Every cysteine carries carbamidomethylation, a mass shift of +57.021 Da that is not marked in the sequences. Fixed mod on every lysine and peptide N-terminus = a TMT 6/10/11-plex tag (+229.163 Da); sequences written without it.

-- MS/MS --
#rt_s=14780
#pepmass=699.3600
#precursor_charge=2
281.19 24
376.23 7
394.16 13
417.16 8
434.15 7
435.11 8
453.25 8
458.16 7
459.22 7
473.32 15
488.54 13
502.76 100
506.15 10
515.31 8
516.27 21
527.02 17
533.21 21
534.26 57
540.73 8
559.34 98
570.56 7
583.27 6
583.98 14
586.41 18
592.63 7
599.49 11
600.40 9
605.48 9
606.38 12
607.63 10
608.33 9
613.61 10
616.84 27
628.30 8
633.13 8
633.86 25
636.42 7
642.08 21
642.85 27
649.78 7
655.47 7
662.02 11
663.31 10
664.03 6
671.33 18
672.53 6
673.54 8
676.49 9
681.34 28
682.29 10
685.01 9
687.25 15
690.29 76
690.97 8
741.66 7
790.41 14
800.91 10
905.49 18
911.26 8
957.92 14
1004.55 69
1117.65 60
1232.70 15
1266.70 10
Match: FDLGQDVIDF
Reliability: secure, 99%
Modifications: only the fixed ones
Formula: C62[13C]4H97N12[15N]O20
Share of listed intensity explained: 27%
Measured neutral mass: 1396.705 Da
Termini: one end was not made by the enzyme
Peaks accounted for: y2 = 281.19 | y3-H2O = 376.23 | y3 = 394.16 | b3 = 605.48 | y5 = 608.33 | precursor-H2O(2+) = 690.29 | b5 = 790.41 | b6 = 905.49 | b7 = 1004.55 | b8 = 1117.65 | b9 = 1232.70

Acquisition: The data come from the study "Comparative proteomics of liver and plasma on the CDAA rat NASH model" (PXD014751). Species: Rattus norvegicus. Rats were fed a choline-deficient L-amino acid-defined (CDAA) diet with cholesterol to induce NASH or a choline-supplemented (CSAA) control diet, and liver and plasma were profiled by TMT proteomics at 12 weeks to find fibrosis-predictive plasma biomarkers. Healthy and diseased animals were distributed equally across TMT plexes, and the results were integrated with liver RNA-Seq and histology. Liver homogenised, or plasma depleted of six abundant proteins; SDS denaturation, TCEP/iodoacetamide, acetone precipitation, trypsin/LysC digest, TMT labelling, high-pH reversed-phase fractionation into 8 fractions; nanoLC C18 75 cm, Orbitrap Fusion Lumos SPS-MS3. The sample: strain: Han Wistar (RjHan:WI); time: 12 weeks on diet; diet: CDAA and CSAA animals mixed in one TMT plex. The proteins had been digested by trypsin. These are CID spectra acquired on Orbitrap Fusion Lumos. Fragments were measured at unit resolution, so match them within 0.5 m/z.